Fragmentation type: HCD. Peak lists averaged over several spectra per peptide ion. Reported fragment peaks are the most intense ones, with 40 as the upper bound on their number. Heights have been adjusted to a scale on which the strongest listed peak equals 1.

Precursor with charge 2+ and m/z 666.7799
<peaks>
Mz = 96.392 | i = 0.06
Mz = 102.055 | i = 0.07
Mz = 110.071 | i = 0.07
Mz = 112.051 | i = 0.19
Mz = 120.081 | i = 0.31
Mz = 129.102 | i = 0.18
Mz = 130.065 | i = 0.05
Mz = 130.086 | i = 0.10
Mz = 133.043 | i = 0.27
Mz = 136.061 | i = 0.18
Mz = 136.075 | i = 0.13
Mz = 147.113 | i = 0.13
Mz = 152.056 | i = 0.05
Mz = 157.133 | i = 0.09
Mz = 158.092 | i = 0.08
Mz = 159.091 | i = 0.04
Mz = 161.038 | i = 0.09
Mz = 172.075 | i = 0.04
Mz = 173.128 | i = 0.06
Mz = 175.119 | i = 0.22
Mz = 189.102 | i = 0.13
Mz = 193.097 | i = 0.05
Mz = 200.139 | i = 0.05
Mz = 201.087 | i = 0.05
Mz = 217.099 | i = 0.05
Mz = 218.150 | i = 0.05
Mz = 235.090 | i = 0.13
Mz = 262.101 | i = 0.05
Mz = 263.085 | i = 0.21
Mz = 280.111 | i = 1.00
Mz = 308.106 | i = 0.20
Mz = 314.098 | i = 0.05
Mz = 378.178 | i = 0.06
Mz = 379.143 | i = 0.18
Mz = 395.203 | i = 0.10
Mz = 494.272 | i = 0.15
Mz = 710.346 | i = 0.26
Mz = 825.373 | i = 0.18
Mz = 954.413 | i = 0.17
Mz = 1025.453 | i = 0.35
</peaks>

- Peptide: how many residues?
  11 residues long.

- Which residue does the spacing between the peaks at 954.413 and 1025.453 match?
  Gap: 71.040 | Match: alanine (A) | Residue mass: 71.037

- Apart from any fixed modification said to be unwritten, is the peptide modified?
  Yes, as follows: carbamidomethylation on C1.

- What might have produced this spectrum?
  {"C[Carbamidomethyl]FAEDSEVGYR": 0.99}

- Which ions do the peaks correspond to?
  immonium E at 102.055, immonium F at 120.081, a1 at 133.043, immonium Y at 136.075, y1-NH3 at 158.092, y1 at 175.119, int AE at 201.087, a2 at 280.111, b2 at 308.106, y3-NH3 at 378.178, b3 at 379.143, y3 at 395.203, y4 at 494.272, y6 at 710.346, y7 at 825.373, y8 at 954.413, y9 at 1025.453

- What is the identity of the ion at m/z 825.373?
  The ion observed at m/z 825.373 is y7. It represents the last 7 residues (DSEVGYR), charge 1+.